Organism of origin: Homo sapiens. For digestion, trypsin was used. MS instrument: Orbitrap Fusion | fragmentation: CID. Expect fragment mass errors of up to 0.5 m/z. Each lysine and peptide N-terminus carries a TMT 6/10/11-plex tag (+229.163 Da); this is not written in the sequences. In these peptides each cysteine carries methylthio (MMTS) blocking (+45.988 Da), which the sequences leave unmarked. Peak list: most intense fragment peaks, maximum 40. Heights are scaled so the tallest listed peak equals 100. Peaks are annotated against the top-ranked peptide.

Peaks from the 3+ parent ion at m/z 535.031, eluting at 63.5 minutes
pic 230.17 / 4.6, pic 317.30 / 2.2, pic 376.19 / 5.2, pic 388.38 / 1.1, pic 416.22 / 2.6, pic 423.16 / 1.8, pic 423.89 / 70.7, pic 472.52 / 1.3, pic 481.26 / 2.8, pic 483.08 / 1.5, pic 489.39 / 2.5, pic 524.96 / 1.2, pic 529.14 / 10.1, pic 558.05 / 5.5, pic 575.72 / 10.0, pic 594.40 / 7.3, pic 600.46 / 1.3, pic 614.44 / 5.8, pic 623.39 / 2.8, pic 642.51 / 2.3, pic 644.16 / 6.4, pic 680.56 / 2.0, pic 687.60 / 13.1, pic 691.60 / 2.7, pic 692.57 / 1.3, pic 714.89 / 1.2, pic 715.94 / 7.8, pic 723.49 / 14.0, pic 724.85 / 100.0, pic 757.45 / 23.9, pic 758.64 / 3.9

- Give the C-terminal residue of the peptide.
  K, that is, lysine.

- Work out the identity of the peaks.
  y1 376.19; y2 489.39; y4^2 481.26; y6^2 594.40; y7^2 644.16; b1 317.30; b2 416.22; b4 642.51; b5 757.45; b6^2 558.05; y3^2 or y7-H2O^3 423.89; b5 M+1 758.64

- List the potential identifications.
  {"SVLLDKIK": "very high, 99%"}

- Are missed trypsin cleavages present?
  Total missed: 1 (after K6).

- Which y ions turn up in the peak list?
  y1, y2, y4, y6 and y7.